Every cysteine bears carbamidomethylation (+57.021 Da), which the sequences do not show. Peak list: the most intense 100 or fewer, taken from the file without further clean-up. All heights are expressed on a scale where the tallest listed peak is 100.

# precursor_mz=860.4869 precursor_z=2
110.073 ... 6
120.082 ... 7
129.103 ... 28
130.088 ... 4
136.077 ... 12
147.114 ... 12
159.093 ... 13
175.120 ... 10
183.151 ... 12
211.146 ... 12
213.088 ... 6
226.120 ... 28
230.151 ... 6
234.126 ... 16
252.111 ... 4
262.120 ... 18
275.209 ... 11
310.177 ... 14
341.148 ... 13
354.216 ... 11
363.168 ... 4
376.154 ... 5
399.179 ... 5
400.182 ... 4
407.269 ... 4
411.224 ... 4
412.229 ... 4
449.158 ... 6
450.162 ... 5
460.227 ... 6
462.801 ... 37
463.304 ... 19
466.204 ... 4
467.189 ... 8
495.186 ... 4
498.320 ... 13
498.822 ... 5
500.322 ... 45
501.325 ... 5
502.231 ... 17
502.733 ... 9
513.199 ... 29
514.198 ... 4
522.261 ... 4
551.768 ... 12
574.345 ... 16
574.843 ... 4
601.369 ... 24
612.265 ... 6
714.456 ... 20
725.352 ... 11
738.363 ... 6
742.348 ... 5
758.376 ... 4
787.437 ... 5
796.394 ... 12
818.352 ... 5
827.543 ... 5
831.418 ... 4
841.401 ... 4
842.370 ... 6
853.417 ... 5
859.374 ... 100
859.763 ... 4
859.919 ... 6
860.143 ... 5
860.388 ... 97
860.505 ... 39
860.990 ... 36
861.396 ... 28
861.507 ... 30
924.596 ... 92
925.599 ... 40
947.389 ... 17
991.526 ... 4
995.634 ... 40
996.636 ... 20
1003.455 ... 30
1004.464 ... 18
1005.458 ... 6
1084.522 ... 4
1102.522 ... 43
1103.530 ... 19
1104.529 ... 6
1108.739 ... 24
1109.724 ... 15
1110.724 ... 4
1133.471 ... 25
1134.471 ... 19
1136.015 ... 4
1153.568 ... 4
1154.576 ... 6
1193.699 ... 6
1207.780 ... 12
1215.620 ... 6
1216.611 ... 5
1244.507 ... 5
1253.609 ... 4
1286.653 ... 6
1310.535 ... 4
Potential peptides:
1. PQDGDVIAPLITPQKK | 0.99
Elemental formula: C77H130N20O24; Precursor mass error: +1.5 ppm; Matched intensity: 39%; Source protein: Deoxynucleoside triphosphate triphosphohydrolase SAMHD1 (SAMHD1, Q9Y3Z3); Location: 581-596; Precursor neutral mass: 1718.959 Da; Order not fixed by the main ion series: P1-Q2, G4-D5, P13-Q14
Fragment assignments: 129.103 y1-18, 130.088 y1-17, 147.114 y1, 183.151 internal PL-28, 211.146 internal PL, 226.120 b2, 275.209 y2, 341.148 b3, 354.216 internal PQK, 462.801 y8^2, 463.304 y8^2 isotope, 495.186 b5-18, 498.320 y9^2, 498.822 y9^2 isotope, 500.322 y4, 501.325 y4 isotope, 513.199 b5, 514.198 b5 isotope, 601.369 y5, 612.265 b6, 714.456 y6, 725.352 b7, 787.437 b15^2, 796.394 b8, 827.543 y7, 924.596 y8, 925.599 y8 isotope, 995.634 y9, 996.636 y9 isotope, 1207.780 y11

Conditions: Origin (species): Homo sapiens. The protease here was trypsin. Fragmentation type: HCD.